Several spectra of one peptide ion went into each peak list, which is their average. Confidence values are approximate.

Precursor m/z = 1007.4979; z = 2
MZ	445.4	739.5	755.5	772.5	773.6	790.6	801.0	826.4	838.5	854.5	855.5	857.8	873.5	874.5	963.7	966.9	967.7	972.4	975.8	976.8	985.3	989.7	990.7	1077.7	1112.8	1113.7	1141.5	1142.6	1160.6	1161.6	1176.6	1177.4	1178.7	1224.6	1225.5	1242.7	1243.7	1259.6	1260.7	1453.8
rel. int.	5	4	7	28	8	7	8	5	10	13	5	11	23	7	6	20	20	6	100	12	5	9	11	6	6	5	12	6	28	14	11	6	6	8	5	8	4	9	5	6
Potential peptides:
  NWLM[+15.9949]GHVGMVTPTEQGLK: 99%
Mods: oxidation on M4 | Chemical formula: C88H140N24O26S2 | Calculated mass: 2012.9812 Da | Bonds covered: 9 of 17 | Protein: Cytochrome P450 4F1 (Cyp4f1, P33274) | Protein positions: 58-75 | Stretches of unproven order: N1-W2, G5-H6, G8-M9, P12-E14, Q15-K18
Marked peaks: y_4 445.4, y_7 772.5, y_7 isotope 773.6, y_15^2+ 801.0, a_7 826.4, b_7 854.5, y_16^2+ 857.8, y_8 873.5, y_8 isotope 874.5, y_9 972.4, b_10 1141.5, y_11 1160.6, y_11 isotope 1161.6, b_11-H2O 1224.6, y_12 1259.6, y_12 isotope 1260.7, y_14 1453.8

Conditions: In terms of species, the sample is from Rattus norvegicus. How were the ions fragmented? By CID. The fragment scans are low resolution (about ±0.5 m/z).